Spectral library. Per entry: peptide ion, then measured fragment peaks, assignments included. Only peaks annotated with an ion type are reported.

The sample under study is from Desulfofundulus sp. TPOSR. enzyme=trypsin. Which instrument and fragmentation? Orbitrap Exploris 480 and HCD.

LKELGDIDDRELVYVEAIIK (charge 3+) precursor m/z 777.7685
102.055:41 <Imm-E>, 129.103:999 <y1-H2O>, 130.087:62 <y1-NH3>, 136.076:91 <Imm-Y>, 147.113:174 <y1>, 225.161:44 <b2-NH3>, 242.187:249 <b2>, 260.198:167 <y2>
286.141:71 <int. LGD>, 371.230:162 <b3>, 373.280:63 <y3>, 399.228:67 <int. LGDI>, 444.319:70 <y4>, 484.315:46 <b4>, 666.904:49 <y11^2>, 724.413:145 <y12^2>
724.914:152 <y12^2 isotope>, 740.070:204 <y19^3>, 830.438:66 <b14^2>, 838.458:94 <y14^2>, 884.467:63 <b8>, 895.989:68 <y15^2>, 924.495:394 <y16^2>, 944.503:66 <b16^2>
980.013:84 <b17^2>, 981.030:303 <y17^2>, 1036.544:95 <b18^2>, 1045.562:569 <y18^2>, 1109.609:47 <y19^2>
Conf.: 99%

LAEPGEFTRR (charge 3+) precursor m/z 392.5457
102.056:65 <Imm-E>, 120.082:47 <Imm-F>, 155.082:25 <int. PG>, 157.135:205 <a2>, 175.119:115 <y1>, 185.129:151 <b2>, 284.127:28 <int. EPG>, 290.174:32 <y4^2>
354.694:20 <y5^2>, 383.206:95 <y6^2>, 423.218:118 <y7-NH3^2>, 431.732:999 <y7^2>, 487.248:215 <y8-H2O^2>, 496.254:273 <y8^2>, 531.772:427 <y9^2>, 562.307:20 <y4-NH3>
691.357:27 <y5-NH3>, 845.432:26 <y7-NH3>, 862.453:30 <y7>
Conf.: 99%

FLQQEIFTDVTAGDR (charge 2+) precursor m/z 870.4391
101.071:262 <Imm-Q>, 120.081:251 <Imm-F>, 175.120:224 <y1>, 233.166:293 <a2>, 240.100:92 <int. QE-H2O>, 242.150:109 <int. LQ>, 257.126:133 <int. QQ>, 258.111:68 <int. QE>
261.161:162 <b2>, 347.168:52 <y3>, 386.168:80 <int. QQE>, 389.220:166 <b3>, 418.209:85 <y4>, 482.229:111 <y9-H2O^2>, 517.280:70 <b4>, 519.255:221 <y5>
618.322:287 <y6>, 628.316:53 <b5-H2O>, 629.303:76 <b5-NH3>, 646.320:176 <b5>, 731.354:290 <y13-H2O^2>, 733.349:187 <y7>, 759.414:69 <b6>, 834.401:444 <y8>
963.456:51 <y9-H2O>, 981.467:999 <y9>, 1094.553:593 <y10>, 1205.597:49 <y11-H2O>, 1223.596:448 <y11>, 1333.642:65 <y12-H2O>, 1334.628:112 <y12-NH3>, 1351.656:419 <y12>
Conf.: 99%